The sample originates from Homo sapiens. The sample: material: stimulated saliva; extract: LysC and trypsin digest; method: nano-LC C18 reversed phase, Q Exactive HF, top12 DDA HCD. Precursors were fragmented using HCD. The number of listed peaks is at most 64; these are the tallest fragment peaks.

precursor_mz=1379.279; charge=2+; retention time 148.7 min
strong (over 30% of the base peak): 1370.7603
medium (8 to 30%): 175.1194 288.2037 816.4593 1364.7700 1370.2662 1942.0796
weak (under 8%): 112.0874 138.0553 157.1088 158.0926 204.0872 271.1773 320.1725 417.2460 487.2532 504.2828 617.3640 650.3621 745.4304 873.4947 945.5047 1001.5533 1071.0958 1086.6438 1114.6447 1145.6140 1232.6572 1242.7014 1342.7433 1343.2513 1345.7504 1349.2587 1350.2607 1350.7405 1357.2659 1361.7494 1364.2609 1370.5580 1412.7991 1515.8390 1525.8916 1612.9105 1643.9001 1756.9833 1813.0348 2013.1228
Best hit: RYALQLQQIQGLISSIEAQLSELR
Certainty: 0.90
Modifications: none
Share of listed intensity explained: 85%
Bonds covered: 16 of 23
Protein match: Keratin, type I cytoskeletal 13 (KRT13, P13646)
Species: Homo sapiens
Peak identities: 112.0874 -> immonium R-NH3; 157.1088 -> y1-H2O; 158.0926 -> y1-NH3; 175.1194 -> y1; 271.1773 -> y2-NH3; 288.2037 -> y2; 320.1725 -> b2; 417.2460 -> y3; 487.2532 -> y4-NH3; 617.3640 -> y5; 745.4304 -> b6; 816.4593 -> y7; 873.4947 -> b7; 945.5047 -> y8; 1001.5533 -> b8; 1071.0958 -> b19^2+; 1086.6438 -> a9; 1114.6447 -> b9; 1145.6140 -> y10; 1232.6572 -> y11; 1242.7014 -> b10; 1345.7504 -> y12; 1370.2662 -> precursor-H2O^2+; 1370.7603 -> precursor-NH3^2+; 1412.7991 -> b12; 1515.8390 -> y14; 1525.8916 -> b13; 1612.9105 -> b14; 1643.9001 -> y15; 1756.9833 -> y16; 1813.0348 -> b16; 1942.0796 -> b17; 2013.1228 -> b18